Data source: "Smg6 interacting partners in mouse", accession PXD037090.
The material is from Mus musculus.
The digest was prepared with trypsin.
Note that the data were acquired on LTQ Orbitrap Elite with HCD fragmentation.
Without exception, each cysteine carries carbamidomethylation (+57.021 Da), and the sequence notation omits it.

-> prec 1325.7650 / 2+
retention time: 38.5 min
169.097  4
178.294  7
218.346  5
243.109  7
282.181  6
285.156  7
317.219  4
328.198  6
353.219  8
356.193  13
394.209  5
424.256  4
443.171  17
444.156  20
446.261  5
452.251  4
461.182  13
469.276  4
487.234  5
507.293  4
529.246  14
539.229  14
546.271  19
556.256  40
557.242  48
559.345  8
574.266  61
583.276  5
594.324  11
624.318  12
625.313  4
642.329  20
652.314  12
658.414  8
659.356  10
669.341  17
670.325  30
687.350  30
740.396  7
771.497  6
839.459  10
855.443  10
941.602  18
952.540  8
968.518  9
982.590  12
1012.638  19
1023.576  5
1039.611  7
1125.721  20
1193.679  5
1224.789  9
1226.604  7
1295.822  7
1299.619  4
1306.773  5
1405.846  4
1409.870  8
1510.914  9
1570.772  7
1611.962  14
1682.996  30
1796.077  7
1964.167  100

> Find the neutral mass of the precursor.
Taking the proton mass 1.00728 off the m/z and then multiplying by 2 gives 2649.515 Da.

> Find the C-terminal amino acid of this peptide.
That is lysine (K).

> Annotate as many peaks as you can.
[(317.219, "y3 +GLK"), (446.261, "y4 +E"), (559.345, "y5 +L"), (658.414, "y6 +V"), (771.497, "y7 +I"), (941.602, "y9 +GL"), (1012.638, "y10 +A"), (1125.721, "y11 +I"), (1224.789, "y12 +V"), (1295.822, "y13 +A"), (1409.870, "y14 +N"), (1510.914, "y15 +T"), (1611.962, "y16 +T"), (1682.996, "y17 +A"), (1796.077, "y18 +I"), (1964.167, "y20 +PA"), (982.590, "y20++"), (461.182, "b5"), (574.266, "b6 +I"), (687.350, "b7 +I"), (855.443, "b9 +PA"), (968.518, "b10 +I"), (443.171, "b5-H2O"), (444.156, "b5-NH3"), (556.256, "b6-H2O"), (557.242, "b6-NH3"), (669.341, "b7-H2O"), (670.325, "b7-NH3"), (546.271, "a6"), (659.356, "a7"), (169.097, "internal-PA"), (243.109, "internal-AGN"), (282.181, "internal-IPA"), (285.156, "internal-GNI"), (353.219, "internal-PAIA"), (356.193, "internal-AGNI")]

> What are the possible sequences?
SMAGNIIPAIATTNAVIAGLIVLEGLK [0.99]

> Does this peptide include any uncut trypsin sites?
The peptide contains none.

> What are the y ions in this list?
y3, y4, y5, y6, y7, y9, y10, y11, y12, y13, y14, y15, y16, y17, y18 and y20.

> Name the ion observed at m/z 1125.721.
The ion y11 gives the peak at m/z 1125.721; it corresponds to the last 11 residues (IAGLIVLEGLK), charge 1+.

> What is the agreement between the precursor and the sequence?
Calc. m/z 1325.7642, error +0.6 ppm.